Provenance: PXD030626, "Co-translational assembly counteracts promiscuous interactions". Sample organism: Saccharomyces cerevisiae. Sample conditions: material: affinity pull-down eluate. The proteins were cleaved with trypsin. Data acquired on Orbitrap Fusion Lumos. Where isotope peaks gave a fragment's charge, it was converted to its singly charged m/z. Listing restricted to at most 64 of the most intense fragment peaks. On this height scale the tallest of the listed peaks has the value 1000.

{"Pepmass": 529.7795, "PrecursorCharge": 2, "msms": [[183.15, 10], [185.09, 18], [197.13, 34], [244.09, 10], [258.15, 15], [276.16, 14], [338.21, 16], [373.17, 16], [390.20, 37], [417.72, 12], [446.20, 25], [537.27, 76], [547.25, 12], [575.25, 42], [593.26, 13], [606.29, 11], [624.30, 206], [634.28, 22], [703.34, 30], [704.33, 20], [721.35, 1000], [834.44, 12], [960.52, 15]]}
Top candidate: [-17.0265]-QILPSFNEK, probability 99%
Modified residues: cyclisation to pyroglutamate on the N-terminus
Molecular formula: C49H75N11O15
Calculated mass: 1057.5444 Da
Precursor error: +0.0 ppm
Protein match: Nucleoporin NUP159 (NUP159, P40477)
Location: 25-33
Observed mass: 1057.544 Da
Order not shown by the fragments: Q1-I2, E8-K9
Fragment ions: int(PS) = 185.09, a(2) = 197.13, int(NE) = 244.09, y(2)-H2O = 258.15, y(2) = 276.16, b(3) = 338.21, y(3)-NH3 = 373.17, y(3) = 390.20, y(7)++ = 417.72, int(PSFN) = 446.20, y(4) = 537.27, int(PSFNE) = 575.25, y(5)-H2O = 606.29, y(5) = 624.30, y(6)-H2O = 703.34, y(6)-NH3 = 704.33, y(6) = 721.35, y(7) = 834.44